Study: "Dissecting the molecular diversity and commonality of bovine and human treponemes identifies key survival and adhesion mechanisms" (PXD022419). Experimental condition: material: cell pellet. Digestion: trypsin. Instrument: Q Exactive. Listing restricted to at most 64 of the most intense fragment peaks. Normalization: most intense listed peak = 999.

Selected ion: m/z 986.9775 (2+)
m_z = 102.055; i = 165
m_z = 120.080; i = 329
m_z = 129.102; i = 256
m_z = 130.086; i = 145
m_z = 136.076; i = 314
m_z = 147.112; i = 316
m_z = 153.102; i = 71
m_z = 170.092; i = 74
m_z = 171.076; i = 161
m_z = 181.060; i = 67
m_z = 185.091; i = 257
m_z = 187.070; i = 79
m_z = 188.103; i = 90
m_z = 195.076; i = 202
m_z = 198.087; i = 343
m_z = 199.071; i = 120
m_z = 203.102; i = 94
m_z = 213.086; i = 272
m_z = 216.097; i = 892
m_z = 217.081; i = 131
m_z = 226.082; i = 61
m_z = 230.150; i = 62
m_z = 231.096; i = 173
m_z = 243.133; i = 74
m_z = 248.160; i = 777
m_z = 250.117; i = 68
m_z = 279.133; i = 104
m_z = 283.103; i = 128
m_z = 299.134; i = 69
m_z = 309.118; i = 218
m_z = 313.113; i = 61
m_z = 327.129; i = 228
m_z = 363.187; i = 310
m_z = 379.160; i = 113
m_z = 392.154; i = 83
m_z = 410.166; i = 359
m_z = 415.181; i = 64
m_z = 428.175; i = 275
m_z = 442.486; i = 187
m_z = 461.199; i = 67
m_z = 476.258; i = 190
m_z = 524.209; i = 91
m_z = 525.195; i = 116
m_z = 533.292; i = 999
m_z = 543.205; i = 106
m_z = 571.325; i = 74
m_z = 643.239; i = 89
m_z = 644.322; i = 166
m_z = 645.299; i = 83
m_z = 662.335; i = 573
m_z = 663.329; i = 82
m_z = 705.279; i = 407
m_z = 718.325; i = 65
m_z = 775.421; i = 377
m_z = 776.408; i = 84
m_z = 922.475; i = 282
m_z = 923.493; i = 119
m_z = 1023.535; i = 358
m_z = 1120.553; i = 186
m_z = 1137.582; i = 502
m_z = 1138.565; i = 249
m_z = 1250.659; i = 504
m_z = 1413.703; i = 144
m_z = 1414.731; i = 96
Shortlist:
  ETNTNYLNTFLEGLDTK, 0.99
Modified residues: none; Elemental formula: C86H133N21O32; Calculated mass: 1971.9426 Da; Cleavages seen: 11 of 16; Precursor neutral mass: 1971.940 Da
Annotation:
102.055 → a1+
120.080 → imm F
129.102 → y1-H2O+
130.086 → y1-NH3+
136.076 → imm Y
147.112 → y1+
187.070 → int. EG
188.103 → int. TN-CO
198.087 → int. TN-H2O
199.071 → int. DT-H2O
203.102 → a2+
213.086 → b2-H2O+
216.097 → int. TN
217.081 → int. DT
230.150 → y2-H2O+
231.096 → b2+
243.133 → int. LE
248.160 → y2+
327.129 → b3-H2O+
363.187 → y3+
379.160 → int. TNY
415.181 → int. EGLD
428.175 → b4-H2O+
533.292 → y5+
543.205 → b5-NH3+
644.322 → y6-H2O+
645.299 → y6-NH3+
662.335 → y6+
705.279 → b6-H2O+
775.421 → y7+
922.475 → y8+
1023.535 → y9+
1120.553 → y10-NH3+
1137.582 → y10+
1250.659 → y11+